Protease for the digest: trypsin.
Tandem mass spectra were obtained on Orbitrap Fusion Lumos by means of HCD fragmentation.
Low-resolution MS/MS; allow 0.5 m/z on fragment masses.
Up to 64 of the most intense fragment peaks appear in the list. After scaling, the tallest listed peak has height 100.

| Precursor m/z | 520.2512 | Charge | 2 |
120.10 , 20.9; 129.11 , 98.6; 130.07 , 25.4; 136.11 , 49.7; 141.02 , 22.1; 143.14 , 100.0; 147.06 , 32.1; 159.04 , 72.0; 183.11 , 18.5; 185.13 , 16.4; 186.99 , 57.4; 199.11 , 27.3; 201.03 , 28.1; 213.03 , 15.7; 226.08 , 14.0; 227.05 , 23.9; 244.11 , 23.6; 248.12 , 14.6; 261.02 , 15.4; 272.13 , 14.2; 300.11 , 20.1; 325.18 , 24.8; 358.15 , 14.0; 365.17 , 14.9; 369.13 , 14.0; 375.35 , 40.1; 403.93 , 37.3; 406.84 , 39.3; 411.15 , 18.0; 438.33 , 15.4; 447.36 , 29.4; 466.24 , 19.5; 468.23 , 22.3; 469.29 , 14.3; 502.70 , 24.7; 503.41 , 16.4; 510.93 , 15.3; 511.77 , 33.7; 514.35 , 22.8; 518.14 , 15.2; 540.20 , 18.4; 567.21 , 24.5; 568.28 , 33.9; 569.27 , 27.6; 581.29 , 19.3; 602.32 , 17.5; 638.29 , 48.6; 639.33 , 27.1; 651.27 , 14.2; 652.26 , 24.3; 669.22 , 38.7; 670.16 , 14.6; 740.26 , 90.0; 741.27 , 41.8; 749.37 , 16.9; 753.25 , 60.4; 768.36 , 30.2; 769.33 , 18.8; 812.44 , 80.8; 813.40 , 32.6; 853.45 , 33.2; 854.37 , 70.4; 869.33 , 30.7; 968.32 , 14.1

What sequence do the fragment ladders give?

With m/z 520.2512 and charge 2+, the precursor has a neutral mass of 1038.488 Da.

y series (read from the C-terminus; start 19.018, water plus a proton):
y1 147.06: +128.04 = K/Q
y2 248.12: +101.06 = T
y3 411.15: +163.03 = Y
y4 540.20: +129.05 = E
y5 669.22: +129.02 = E
y6 740.26: +71.04 = A
y7 853.45: +113.19 = L/I
y8 968.32: +114.87 = D
What is left from the last y ion to MH+: 71.18 = A

b ions: N-terminus first, starting mass one proton (1.007):
b 186.99: +185.98 = possibly W, or A + D, or E + G, or S + V
b 300.11: +113.12 = L/I

ADIAEEYTK matches; calculated mass 1038.487 Da. These steps cannot tell L from I or K from Q.

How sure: high
Matched peaks: 147.06: y1, 248.12: y2, 411.15: y3, 540.20: y4, 669.22: y5, 740.26: y6, 853.45: y7, 968.32: y8, 186.99: b2, 300.11: b3, 129.11: y1-H2O, 651.27: y5-H2O, 652.26: y5-NH3, 159.04: a2, 272.13: a3, 136.11: imm Y, 670.16: y5 iso1, 741.27: y6 iso1